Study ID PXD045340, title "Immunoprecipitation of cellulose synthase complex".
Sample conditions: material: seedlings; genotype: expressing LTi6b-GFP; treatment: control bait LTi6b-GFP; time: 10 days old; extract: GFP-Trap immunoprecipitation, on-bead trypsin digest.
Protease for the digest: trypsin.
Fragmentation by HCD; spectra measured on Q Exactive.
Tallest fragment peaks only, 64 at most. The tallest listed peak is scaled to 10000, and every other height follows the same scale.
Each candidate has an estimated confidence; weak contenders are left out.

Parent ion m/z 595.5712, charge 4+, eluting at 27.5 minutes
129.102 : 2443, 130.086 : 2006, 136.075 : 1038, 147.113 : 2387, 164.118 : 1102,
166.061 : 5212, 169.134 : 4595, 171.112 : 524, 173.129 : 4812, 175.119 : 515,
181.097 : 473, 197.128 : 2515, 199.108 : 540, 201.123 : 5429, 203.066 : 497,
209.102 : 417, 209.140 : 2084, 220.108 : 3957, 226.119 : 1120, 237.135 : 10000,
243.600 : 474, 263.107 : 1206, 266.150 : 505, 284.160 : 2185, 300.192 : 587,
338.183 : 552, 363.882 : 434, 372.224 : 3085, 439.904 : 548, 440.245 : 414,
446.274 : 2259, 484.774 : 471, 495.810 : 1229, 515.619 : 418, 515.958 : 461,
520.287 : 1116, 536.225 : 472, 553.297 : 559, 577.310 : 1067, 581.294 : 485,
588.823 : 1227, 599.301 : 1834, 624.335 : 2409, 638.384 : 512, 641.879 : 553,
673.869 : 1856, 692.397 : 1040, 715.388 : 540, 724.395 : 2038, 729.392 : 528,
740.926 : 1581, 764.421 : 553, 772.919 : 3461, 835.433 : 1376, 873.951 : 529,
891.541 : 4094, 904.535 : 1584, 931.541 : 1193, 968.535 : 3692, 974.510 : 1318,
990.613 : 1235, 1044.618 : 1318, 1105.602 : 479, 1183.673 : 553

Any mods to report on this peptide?
Yes, namely oxidation on M18.

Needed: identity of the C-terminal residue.
Lysine, written K.

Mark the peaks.
129.10 (y1-H2O), 130.09 (y1-NH3), 147.11 (y1), 209.14 (a2), 237.14 (b2), 266.15 (int. PVS-H2O), 284.16 (int. PVS), 300.19 (int. VSL), 372.22 (y3), 484.77 (y8(2+)), 515.62 (y14(3+)), 515.96 (y14(3+) M+1), 520.29 (b5), 553.30 (y9(2+)), 577.31 (int. PTVAAH), 588.82 (y10(2+)), 599.30 (int. PVSLSD), 624.34 (y11(2+)), 673.87 (y12(2+)), 692.40 (y13-CH4SO(2+)), 715.39 (y6), 724.40 (y13(2+)), 740.93 (y14-CH4SO(2+)), 764.42 (y14-NH3(2+)), 772.92 (y14(2+)), 835.43 (b8), 873.95 (y16(2+)), 904.54 (y8-CH4SO), 968.54 (y8), 1105.60 (y9), 1183.67 (y11-CH4SO)

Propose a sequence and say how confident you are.
VHPVSLSDPTVAAHPRPM(+15.99)VPQK
Confidence: 0.99
Alternatives: none found

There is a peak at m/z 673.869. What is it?
The signal at m/z 673.869 corresponds to y12(2+), namely the last 12 residues (VAAHPRPMVPQK), charge 2+.

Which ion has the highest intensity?
Peak at m/z 237.135, assigned b2: the first 2 residues (VH), charge 1+.

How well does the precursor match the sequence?
+1.2 ppm, based on a calculated m/z of 595.5705.

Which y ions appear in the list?
y1, y3, y6, y8, y9, y10, y11, y12, y13, y14 and y16.